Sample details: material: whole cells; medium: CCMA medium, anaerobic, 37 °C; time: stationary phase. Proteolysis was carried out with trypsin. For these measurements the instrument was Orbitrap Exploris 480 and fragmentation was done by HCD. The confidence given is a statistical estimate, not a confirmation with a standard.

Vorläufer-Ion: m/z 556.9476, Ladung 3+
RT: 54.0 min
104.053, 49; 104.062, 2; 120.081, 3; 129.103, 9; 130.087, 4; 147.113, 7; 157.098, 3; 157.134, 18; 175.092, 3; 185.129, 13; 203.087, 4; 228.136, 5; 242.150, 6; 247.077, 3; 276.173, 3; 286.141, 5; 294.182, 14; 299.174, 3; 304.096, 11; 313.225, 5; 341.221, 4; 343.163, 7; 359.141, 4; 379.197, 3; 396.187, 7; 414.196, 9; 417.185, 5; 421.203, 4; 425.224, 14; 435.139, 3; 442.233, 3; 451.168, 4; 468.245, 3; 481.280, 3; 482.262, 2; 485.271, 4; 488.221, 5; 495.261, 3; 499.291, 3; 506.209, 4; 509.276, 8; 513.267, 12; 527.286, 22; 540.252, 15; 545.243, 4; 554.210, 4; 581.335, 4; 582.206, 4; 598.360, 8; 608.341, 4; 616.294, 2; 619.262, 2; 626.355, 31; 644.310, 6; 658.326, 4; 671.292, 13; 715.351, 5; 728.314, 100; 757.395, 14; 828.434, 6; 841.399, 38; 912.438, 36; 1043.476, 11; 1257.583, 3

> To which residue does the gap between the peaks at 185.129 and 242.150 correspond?
The interval measures 57.021 and matches glycine (G), residue mass 57.021.

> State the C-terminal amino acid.
Lysine, written K.

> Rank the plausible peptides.
IAGVADVMALGMDMFK
Est. probability: 99%
Also possible: -

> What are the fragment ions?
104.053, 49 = M immonium; 104.062, 2 = ?; 120.081, 3 = F immonium; 129.103, 9 = y1-H2O; 130.087, 4 = y1-NH3; 147.113, 7 = y1; 157.098, 3 = int GV; 157.134, 18 = a2; 175.092, 3 = int MA-CO; 185.129, 13 = b2; 203.087, 4 = int MA; 228.136, 5 = int AGV; 242.150, 6 = b3; 247.077, 3 = int MD; 276.173, 3 = y2-H2O; 286.141, 5 = int VAD; 294.182, 14 = y2; 299.174, 3 = int AGVA; 304.096, 11 = int GMD; 313.225, 5 = a4; 341.221, 4 = b4; 343.163, 7 = int GVAD; 359.141, 4 = ?; 379.197, 3 = ?; 396.187, 7 = ?; 414.196, 9 = ?; 417.185, 5 = int ADVM; 421.203, 4 = y7 2+; 425.224, 14 = y3; 435.139, 3 = int GMDM; 442.233, 3 = ?; 451.168, 4 = ?; 468.245, 3 = ?; 481.280, 3 = ?; 482.262, 2 = ?; 485.271, 4 = ?; 488.221, 5 = ?; 495.261, 3 = ?; 499.291, 3 = a6; 506.209, 4 = ?; 509.276, 8 = b6-H2O; 513.267, 12 = ?; 527.286, 22 = b6; 540.252, 15 = y4; 545.243, 4 = ?; 554.210, 4 = ?; 581.335, 4 = ?; 582.206, 4 = ?; 598.360, 8 = a7; 608.341, 4 = b7-H2O; 616.294, 2 = ?; 619.262, 2 = ?; 626.355, 31 = b7; 644.310, 6 = ?; 658.326, 4 = ?; 671.292, 13 = y5; 715.351, 5 = ?; 728.314, 100 = y6; 757.395, 14 = b8; 828.434, 6 = b9; 841.399, 38 = y7; 912.438, 36 = y8; 1043.476, 11 = y9; 1257.583, 3 = y11

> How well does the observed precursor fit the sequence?
Computed m/z 556.9434, giving +7.5 ppm error.

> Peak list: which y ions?
y1, y2, y3, y4, y5, y6, y7, y8, y9 and y11.

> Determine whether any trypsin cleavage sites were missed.
No site was missed.

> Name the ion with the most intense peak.
m/z 728.314 is identified as y6, representing the last 6 residues (GMDMFK), charge 1+.